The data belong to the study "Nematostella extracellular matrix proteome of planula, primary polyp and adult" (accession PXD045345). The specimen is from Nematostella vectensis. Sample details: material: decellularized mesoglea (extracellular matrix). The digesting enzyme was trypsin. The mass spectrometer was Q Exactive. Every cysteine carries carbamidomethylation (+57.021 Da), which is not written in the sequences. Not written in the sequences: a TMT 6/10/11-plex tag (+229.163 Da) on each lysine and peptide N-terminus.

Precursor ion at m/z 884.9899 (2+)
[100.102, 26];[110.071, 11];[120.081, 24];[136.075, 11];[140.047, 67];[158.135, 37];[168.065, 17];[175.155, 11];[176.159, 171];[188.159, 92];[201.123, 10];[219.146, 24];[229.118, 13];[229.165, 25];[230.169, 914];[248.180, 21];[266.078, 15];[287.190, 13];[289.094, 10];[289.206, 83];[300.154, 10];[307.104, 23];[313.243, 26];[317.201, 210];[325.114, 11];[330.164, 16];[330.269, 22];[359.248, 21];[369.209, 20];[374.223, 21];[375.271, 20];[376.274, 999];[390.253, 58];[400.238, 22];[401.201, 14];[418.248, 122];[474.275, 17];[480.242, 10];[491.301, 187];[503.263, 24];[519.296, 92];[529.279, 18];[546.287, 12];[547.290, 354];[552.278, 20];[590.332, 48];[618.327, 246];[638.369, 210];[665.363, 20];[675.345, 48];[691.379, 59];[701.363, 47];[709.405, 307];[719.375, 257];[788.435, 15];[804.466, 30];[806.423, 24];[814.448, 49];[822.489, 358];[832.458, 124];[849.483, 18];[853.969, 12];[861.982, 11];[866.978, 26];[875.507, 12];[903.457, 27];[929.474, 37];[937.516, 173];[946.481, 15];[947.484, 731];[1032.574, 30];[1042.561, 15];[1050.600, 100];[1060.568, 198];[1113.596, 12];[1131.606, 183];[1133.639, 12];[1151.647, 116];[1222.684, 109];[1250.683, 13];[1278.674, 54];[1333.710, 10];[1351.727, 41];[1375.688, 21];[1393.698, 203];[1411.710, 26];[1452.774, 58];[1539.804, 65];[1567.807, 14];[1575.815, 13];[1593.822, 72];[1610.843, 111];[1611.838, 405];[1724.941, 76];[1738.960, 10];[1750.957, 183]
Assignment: STEATLDIAFDK (very strong, 99%)
Formula: C73[13C]8H131N15[15N]2O26
Monoisotopic mass: 1767.9660 Da
Mass error: -0.4 ppm
Matched intensity: 78%
Protein's organism: Nematostella vectensis
Neutral mass: 1767.965 Da
Specificity: one end was not made by the enzyme
Residues whose order the peaks leave open: none
What each peak is:
376.274  y1
491.301  y2
638.369  y3
709.405  y4
822.489  y5
937.516  y6
1050.600  y7
1151.647  y8
1222.684  y9
1351.727  y10
1452.774  y11
317.201  b1
418.248  b2
547.290  b3
618.327  b4
719.375  b5
832.458  b6
947.484  b7
1060.568  b8
1131.606  b9
1278.674  b10
1393.698  b11
359.248  y1-NH3
474.275  y2-NH3
1133.639  y8-H2O
1333.710  y10-H2O
400.238  b2-H2O
529.279  b3-H2O
701.363  b5-H2O
814.448  b6-H2O
929.474  b7-H2O
1042.561  b8-H2O
1113.596  b9-H2O
1375.688  b11-H2O
289.206  a1
390.253  a2
519.296  a3
590.332  a4
691.379  a5
804.466  a6
1032.574  a8
1250.683  a10
201.123  internal-LD-CO
229.118  internal-LD
300.154  internal-DIA
330.164  internal-TLD
401.201  internal-ATLD
120.081  Imm-F
230.169  cleaved tag